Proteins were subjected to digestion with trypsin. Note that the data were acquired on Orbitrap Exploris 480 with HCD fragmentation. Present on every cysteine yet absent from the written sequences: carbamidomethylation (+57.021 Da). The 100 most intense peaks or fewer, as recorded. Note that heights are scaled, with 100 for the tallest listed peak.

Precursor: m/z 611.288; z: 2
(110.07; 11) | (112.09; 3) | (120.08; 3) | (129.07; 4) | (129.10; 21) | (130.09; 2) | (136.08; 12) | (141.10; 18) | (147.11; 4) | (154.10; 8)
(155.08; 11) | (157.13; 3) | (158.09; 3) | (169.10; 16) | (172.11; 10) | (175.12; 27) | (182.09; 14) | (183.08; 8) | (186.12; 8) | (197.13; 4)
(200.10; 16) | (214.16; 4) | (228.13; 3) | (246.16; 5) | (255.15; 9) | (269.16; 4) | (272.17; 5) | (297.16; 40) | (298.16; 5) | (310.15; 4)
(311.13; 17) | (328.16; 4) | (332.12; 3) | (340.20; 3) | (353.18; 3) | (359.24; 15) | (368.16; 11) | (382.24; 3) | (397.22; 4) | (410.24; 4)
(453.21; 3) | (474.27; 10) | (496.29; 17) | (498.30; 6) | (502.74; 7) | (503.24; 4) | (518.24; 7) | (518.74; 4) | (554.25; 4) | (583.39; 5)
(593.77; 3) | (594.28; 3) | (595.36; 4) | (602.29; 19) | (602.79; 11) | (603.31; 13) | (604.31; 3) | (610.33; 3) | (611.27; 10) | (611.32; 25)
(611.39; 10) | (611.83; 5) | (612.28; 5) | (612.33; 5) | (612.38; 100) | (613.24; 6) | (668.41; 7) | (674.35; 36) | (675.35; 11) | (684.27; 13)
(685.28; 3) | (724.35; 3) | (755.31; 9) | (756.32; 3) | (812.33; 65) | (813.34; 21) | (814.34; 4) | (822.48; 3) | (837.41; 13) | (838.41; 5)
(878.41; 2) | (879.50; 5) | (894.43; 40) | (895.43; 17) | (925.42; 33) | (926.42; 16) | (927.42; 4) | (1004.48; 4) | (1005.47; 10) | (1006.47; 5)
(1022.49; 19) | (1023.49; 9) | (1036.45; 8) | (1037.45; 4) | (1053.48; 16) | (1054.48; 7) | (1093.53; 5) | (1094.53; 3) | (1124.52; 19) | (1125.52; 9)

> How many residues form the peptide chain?
It contains 11 residues.

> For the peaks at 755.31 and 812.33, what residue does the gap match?
The match is glycine (G): gap 57.02, residue mass 57.02.

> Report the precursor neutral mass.
From (m/z − 1.00728) × 2 we get 1220.561 Da.

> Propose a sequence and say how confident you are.
- PAQLGAACYDR: 0.99

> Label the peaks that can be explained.
  175.12 y1 +R
  453.21 y3 +YD
  613.24 y4 +C
  684.27 y5 +A
  755.31 y6 +A
  812.33 y7 +G
  925.42 y8 +L
  1053.48 y9 +Q
  1124.52 y10 +A
  169.10 b2 +PA
  297.16 b3 +Q
  410.24 b4 +L
  158.09 y1-NH3
  1036.45 y9-NH3
  518.24 y9-H2O^2+
  554.25 y10-NH3^2+
  141.10 a2
  269.16 a3
  382.24 a4
  129.07 internal GA
  172.11 internal AQ-CO
  200.10 internal AQ
  112.09 R-NH3 immonium
  136.08 Y immonium
  298.16 b3 M+1
  518.74 y9-H2O^2+ M+1
  685.28 y5 M+1
  756.32 y6 M+1
  813.34 y7 M+1
  814.34 y7 M+2
  926.42 y8 M+1
  927.42 y8 M+2
  1037.45 y9-NH3 M+1
  1054.48 y9 M+1
  1125.52 y10 M+1

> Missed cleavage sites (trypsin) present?
Missed sites: 0.

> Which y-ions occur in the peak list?
y1, y3, y4, y5, y6, y7, y8, y9 and y10.

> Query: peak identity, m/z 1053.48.
Ion: y9. m/z: 1053.48. Corresponds to the last 9 residues (QLGAACYDR), charge 1+.

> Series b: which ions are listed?
b2, b3 and b4.